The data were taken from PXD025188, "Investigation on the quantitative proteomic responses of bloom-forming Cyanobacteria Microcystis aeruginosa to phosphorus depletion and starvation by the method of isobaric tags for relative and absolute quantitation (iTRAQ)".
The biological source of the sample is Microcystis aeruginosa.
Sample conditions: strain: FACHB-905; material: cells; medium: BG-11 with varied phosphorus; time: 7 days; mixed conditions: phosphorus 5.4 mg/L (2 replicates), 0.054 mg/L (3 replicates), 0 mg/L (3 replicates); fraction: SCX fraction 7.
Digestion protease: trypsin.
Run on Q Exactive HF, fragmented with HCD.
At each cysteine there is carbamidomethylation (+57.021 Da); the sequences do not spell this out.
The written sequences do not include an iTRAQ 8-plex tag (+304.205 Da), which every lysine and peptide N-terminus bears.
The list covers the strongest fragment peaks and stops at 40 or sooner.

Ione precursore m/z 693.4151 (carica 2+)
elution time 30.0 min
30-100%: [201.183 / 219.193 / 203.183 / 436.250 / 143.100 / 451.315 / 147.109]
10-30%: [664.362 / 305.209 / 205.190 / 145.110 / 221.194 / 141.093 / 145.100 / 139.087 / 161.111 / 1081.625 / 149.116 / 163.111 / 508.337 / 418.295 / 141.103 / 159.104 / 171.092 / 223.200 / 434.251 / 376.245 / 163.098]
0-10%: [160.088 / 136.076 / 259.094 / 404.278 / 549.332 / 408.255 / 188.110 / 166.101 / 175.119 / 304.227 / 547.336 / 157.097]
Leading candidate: MLDLTGK
Confidence: 0.95
Mods: only the fixed ones
Chemical formula: C47[13C]14H108N14[15N]2O17S
Theoretical neutral mass: 1384.8209 Da
Cleavages seen: 5 of 6
Protein match: Enoyl-[acyl-carrier-protein] reductase [NADH] (MAE_01820, B0JRF9)
Position in protein: 1-7
Species: Microcystis aeruginosa
Precursor neutral mass: 1384.816 Da
Identified fragments: [(451.315, "y1"), (508.337, "y2"), (436.250, "b1"), (549.332, "b2"), (664.362, "b3"), (408.255, "a1"), (305.209, "whole tag")]